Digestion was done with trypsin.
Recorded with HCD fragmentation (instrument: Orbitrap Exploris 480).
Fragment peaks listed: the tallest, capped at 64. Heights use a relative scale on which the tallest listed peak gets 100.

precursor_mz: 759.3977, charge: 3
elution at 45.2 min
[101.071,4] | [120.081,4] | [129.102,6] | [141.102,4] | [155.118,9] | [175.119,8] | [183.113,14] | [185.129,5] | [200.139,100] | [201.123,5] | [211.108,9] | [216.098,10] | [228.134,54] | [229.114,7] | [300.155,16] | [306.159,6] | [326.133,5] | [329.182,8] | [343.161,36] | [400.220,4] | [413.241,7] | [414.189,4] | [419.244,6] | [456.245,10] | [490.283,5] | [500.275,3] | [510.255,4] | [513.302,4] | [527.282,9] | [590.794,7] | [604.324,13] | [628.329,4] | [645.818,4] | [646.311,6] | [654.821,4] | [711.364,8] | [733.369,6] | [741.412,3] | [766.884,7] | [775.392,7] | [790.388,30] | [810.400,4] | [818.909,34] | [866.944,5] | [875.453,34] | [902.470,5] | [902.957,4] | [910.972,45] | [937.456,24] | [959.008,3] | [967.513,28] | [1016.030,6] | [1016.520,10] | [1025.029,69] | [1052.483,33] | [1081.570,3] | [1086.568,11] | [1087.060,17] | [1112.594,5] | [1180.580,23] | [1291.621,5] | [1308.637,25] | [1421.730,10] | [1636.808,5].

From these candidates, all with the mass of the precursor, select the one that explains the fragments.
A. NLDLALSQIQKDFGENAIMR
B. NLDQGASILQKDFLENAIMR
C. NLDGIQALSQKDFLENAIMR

A
Series b and y, matched ions: 27 for A, 11 for B and 11 for C.

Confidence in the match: 99%
Interpreted peaks:
y1 175.119
y2 306.159
y3 419.244
y4 490.283
y5 604.324
y6 733.369
y7 790.388
y8 937.456
y9 1052.483
y10 1180.580
y10^2 590.794
y11 1308.637
y11^2 654.821
y12 1421.730
y12^2 711.364
y13^2 775.392
y14 1636.808
y14^2 818.909
y15^2 875.453
y16^2 910.972
y17^2 967.513
y18^2 1025.029
y19^2 1081.570
b2 228.134
b3 343.161
b4 456.245
b5 527.282
y11-NH3 1291.621
y11-H2O^2 645.818
y11-NH3^2 646.311
y13-NH3^2 766.884
y14-NH3^2 810.400
y15-NH3^2 866.944
y17-NH3^2 959.008
y18-H2O^2 1016.030
y18-NH3^2 1016.520
b2-NH3 211.108
b3-NH3 326.133
b5-NH3 510.255
a2 200.139
int LS-H2O 183.113
int LA 185.129
int LS 201.123
int SQ 216.098
int DLA 300.155
int LSQ 329.182
int ALSQ 400.220
int LDLA 413.241
imm(Q) 101.071
imm(F) 120.081